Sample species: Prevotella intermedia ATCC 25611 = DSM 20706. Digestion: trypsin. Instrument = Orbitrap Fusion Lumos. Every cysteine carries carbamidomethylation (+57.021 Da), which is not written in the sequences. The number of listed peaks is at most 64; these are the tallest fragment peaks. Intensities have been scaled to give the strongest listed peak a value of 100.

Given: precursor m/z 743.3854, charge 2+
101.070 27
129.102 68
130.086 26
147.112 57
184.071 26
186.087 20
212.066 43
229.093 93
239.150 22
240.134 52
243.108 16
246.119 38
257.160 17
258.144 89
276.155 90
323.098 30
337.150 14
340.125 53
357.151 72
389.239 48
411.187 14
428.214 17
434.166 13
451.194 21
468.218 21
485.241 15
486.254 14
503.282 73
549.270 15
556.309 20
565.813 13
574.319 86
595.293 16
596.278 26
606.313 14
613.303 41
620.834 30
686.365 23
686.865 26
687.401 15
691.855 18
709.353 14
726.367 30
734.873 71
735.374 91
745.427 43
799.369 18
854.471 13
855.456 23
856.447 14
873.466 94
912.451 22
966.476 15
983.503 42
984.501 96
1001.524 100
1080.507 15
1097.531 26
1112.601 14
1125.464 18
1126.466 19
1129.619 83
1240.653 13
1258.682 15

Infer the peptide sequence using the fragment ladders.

Precursor m/z 743.3854 at 2+ works out to 1484.756 Da neutral mass.

Reading the y ions from the C-terminus, with water plus a proton (19.018) as the start:
y1 147.112: +128.094 = K
y2 276.155: +129.043 = E
y3 389.239: +113.084 = L/I
y4 503.282: +114.043 = N
y5 574.319: +71.037 = A
y6 687.401: +113.082 = L/I
y ion 873.466: +186.065 = perhaps W, or A + D, or E + G (order unknown)
y ion 1001.524: +128.058 = Q
y ion 1129.619: +128.095 = K
What remains between the final y ion and the whole peptide (MH+)? 356.14 = an unread stretch

b ladder as read from the N-terminus, with a proton (1.007) as the base:
b2 229.093: +228.086 = perhaps M + P, or N + N (order unknown)
b3 357.151: +128.058 = Q
b4 485.241: +128.090 = K
b5 613.303: +128.062 = Q
b ion 799.369: +186.066 = perhaps W, or A + D, or E + G (order unknown)
b ion 912.451: +113.082 = L/I
b ion 1097.531: +185.080 = perhaps A + N, or G + Q (order unknown)
Whole peptide (MH+, less water) minus the last b ion: 370.22 = an unread stretch

Sequence with mass gaps: [228.086]QKQ[186.066]LANLEK. Each L may be isoleucine.

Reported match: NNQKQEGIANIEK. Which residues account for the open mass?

- NN: calculated 228.086, observed 228.086
- EG: calculated 186.064, observed 186.066
Peptide mass: 1484.758 Da (calculated).

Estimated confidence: very strong
Matched peaks: immonium Q at 101.07, y1-H2O at 129.10, y1-NH3 at 130.09, y1 at 147.11, int(AN) at 186.09, b2-NH3 at 212.07, b2 at 229.09, int(NQ) at 243.11, int(QK) at 257.16, y2-H2O at 258.14, y2 at 276.16, b3-NH3 at 340.13, b3 at 357.15, y3 at 389.24, int(QEGI) at 428.21, b4-NH3 at 468.22, b4 at 485.24, y4-NH3 at 486.25, y4 at 503.28, b10^2 at 549.27, y5-H2O at 556.31, y5 at 574.32, b5-H2O at 595.29, b5-NH3 at 596.28, b5 at 613.30, y11-NH3^2 at 620.83, y12^2 at 686.37, y12^2 M+1 at 686.87, y6 at 687.40, parent-NH3^2 at 734.87, parent-NH3^2 M+1 at 735.37, b7 at 799.37, y8-H2O at 855.46, y8-NH3 at 856.45, y8 at 873.47, b8 at 912.45, y9-NH3 at 984.50, y9 at 1001.52, b10-NH3 at 1080.51, b10 at 1097.53, y10-NH3 at 1112.60, y10 at 1129.62, y11-NH3 at 1240.65